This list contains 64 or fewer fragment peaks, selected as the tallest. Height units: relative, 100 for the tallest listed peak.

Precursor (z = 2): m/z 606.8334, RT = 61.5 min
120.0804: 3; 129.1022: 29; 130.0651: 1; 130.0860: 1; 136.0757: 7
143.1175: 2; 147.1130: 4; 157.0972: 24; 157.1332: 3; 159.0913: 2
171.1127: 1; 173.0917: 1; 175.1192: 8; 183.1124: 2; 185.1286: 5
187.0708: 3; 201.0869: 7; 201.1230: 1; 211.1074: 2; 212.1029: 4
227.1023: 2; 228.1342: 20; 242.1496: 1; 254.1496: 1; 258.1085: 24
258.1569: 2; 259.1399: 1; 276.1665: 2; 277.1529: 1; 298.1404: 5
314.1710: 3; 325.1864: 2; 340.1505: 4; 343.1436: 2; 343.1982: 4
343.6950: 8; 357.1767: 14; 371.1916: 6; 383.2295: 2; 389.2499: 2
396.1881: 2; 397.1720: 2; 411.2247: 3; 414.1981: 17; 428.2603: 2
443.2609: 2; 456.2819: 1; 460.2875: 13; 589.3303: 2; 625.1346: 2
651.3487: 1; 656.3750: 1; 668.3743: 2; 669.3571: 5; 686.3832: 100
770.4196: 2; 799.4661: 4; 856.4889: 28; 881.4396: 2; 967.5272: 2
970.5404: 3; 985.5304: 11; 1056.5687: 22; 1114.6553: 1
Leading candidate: (carb)-IAEGIPEALTR, probability 0.99
Modified residues: carbamylation on the N-terminus | Formula: C52H89N15O18 | Calculated mass: 1211.6510 Da | Explained intensity: 86% | Bond coverage: 10 of 10 | Source protein: ATP-citrate synthase (ACLY, P53396) | Residues: 597-607 | Species: Homo sapiens | Precursor neutral mass: 1211.652 Da
Peak labels:
m/z 129.1022: a1
m/z 143.1175: internal GI-CO
m/z 157.0972: b1
m/z 157.1332: internal AL-CO
m/z 171.1127: internal GI
m/z 173.0917: internal AE-CO
m/z 175.1192: y1
m/z 185.1286: internal AL
m/z 187.0708: internal EG
m/z 201.0869: internal AE
m/z 227.1023: internal PE
m/z 228.1342: b2
m/z 258.1085: internal AEG
m/z 258.1569: y2-H2O
m/z 259.1399: y2-NH3
m/z 276.1665: y2
m/z 298.1404: internal PEA
m/z 314.1710: internal EAL
m/z 343.6950: y6²⁺
m/z 357.1767: b3
m/z 371.1916: internal AEGI
m/z 389.2499: y3
m/z 396.1881: b4-H2O
m/z 411.2247: internal IPEA
m/z 414.1981: b4
m/z 443.2609: y4-NH3
m/z 460.2875: y4
m/z 589.3303: y5
m/z 668.3743: y6-H2O
m/z 669.3571: y6-NH3
m/z 686.3832: y6
m/z 799.4661: y7
m/z 856.4889: y8
m/z 967.5272: y9-H2O
m/z 985.5304: y9
m/z 1056.5687: y10

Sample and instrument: Source species: Homo sapiens. Experimental condition: clinical group: histologically normal; time: adult; material: monocytes; extract: basic reversed-phase peptide fractionation; method: basic reversed-phase fractionation, LTQ Orbitrap Elite; fraction: 11. Precursors were fragmented using HCD.